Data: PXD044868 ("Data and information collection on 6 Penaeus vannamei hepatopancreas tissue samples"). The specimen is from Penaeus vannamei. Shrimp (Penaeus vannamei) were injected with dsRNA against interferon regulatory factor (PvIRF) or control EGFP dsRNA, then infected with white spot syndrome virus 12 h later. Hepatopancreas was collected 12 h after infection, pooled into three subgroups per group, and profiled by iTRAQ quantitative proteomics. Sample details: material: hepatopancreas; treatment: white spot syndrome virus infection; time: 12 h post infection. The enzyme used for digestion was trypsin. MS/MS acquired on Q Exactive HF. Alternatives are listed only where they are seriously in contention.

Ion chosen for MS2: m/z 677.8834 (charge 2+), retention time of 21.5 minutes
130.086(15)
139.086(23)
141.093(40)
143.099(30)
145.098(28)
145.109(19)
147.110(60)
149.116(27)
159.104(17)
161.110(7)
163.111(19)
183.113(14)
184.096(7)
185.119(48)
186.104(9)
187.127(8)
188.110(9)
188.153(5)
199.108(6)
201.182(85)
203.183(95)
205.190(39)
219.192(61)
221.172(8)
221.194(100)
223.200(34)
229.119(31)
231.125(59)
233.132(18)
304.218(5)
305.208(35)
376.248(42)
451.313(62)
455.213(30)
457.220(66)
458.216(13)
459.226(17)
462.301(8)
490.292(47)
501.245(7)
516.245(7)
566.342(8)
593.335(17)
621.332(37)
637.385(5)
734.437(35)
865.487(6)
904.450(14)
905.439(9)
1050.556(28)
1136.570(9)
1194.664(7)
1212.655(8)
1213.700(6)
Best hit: (itraq8)-ANMPADK(itraq8) 99%
Modified residues: an iTRAQ 8-plex tag on the N-terminus and an iTRAQ 8-plex tag on K7; Formula: C44[13C]14H99N15[15N]2O17S; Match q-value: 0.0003; Precursor neutral mass: 1353.752 Da; Order taken from the database: none
Peaks accounted for:
451.313	y1
490.292	b2
376.248	b1
621.332	b3
734.437	y4
593.335	a3
904.450	b6
462.301	a2
566.342	y2
865.487	y5
637.385	y3